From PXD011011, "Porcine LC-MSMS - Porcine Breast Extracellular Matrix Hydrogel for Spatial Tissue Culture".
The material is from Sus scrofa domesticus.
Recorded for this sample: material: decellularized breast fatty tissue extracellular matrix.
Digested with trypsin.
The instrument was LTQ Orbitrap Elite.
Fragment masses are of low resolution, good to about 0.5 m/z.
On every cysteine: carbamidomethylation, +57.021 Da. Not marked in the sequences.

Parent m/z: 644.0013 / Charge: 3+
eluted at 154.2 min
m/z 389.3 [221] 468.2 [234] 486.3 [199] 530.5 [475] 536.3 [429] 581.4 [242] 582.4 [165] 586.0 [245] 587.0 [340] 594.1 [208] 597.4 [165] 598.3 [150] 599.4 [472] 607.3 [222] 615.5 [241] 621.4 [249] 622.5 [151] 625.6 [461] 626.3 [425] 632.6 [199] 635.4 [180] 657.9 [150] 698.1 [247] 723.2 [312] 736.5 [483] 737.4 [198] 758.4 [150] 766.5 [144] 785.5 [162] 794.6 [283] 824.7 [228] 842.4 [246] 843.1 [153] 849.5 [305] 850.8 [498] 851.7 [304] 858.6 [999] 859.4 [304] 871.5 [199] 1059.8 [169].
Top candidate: EDQIISANPLLEAFGNAK (confidence 0.99)
Mods: none
Elemental formula: C85H136N22O29
Calculated monoisotopic mass: 1928.9844 Da
Explained intensity: 39%
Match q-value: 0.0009
Specificity: one end was not made by the enzyme
Residues whose order the peaks leave open: E1-I4, S6-N8, P9-L10, G15-K18
Ions assigned: 389.3: y4; 468.2: b4-H2O; 486.3: b4; 530.5: y10^2+; 536.3: y5; 581.4: b5-H2O; 599.4: b5; 607.3: y6; 698.1: b13^2+; 723.2: y14^2+; 736.5: y7; 737.4: y7 13C; 849.5: y8; 871.5: b8; 1059.8: y10